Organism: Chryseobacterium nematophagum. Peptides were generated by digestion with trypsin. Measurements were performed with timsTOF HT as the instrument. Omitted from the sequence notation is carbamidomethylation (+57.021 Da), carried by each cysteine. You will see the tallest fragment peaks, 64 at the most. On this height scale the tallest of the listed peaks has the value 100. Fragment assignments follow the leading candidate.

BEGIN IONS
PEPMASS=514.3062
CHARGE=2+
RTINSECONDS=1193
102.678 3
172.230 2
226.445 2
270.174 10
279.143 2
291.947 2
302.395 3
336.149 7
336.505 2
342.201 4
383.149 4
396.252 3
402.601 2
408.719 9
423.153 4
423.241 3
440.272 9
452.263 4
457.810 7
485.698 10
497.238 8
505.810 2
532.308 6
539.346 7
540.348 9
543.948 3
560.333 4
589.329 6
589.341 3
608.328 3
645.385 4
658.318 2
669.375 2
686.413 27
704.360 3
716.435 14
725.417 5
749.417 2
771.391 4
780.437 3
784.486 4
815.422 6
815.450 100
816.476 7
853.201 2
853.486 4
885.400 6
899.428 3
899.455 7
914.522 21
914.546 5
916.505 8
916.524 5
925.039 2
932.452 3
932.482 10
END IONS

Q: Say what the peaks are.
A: y4^2 = 270.174, b3 = 342.201, y3-NH3 = 423.241, y3 = 440.272, y4 = 539.346, y5-NH3 = 669.375, y5 = 686.413, y6 = 815.450, b7 = 853.486, y7 = 914.522

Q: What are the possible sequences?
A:
1) IVEFVHKR (0.99)